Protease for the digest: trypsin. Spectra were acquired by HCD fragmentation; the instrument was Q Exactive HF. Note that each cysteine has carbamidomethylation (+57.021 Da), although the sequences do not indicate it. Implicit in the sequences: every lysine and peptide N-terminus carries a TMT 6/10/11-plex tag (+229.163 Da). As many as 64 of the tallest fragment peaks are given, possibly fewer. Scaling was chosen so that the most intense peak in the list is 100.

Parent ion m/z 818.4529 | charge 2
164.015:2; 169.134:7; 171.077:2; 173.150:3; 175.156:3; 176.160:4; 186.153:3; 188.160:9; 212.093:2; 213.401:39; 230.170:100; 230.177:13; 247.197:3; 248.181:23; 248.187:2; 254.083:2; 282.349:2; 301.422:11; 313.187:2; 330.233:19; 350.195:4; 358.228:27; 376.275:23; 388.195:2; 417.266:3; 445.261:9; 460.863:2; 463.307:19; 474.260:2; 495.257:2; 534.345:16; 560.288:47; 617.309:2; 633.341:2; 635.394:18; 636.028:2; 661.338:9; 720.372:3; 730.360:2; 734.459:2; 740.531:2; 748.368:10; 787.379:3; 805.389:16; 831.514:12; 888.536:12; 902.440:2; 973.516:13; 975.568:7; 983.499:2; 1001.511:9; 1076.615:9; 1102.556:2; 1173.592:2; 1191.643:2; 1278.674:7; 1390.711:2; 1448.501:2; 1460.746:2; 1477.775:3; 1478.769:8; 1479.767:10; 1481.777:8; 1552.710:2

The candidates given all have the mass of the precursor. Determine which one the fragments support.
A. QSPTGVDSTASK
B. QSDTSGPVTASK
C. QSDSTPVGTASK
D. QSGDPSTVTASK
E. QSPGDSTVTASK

(B)
b and y ions that find a matching peak: 11 for A, 21 for B, 15 for C, 14 for D and 13 for E.

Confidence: 99%
Peak assignments: 376.28: y1, 463.31: y2, 534.35: y3, 635.39: y4, 734.46: y5, 831.51: y6, 888.54: y7, 975.57: y8, 1076.62: y9, 1191.64: y10, 1278.67: y11, 358.23: b1, 445.26: b2, 560.29: b3, 661.34: b4, 748.37: b5, 805.39: b6, 902.44: b7, 1001.51: b8, 1102.56: b9, 1173.59: b10, 730.36: b5-H2O, 787.38: b6-H2O, 983.50: b8-H2O, 330.23: a1, 417.27: a2, 633.34: a4, 720.37: a5, 973.52: a8, 230.17: whole tag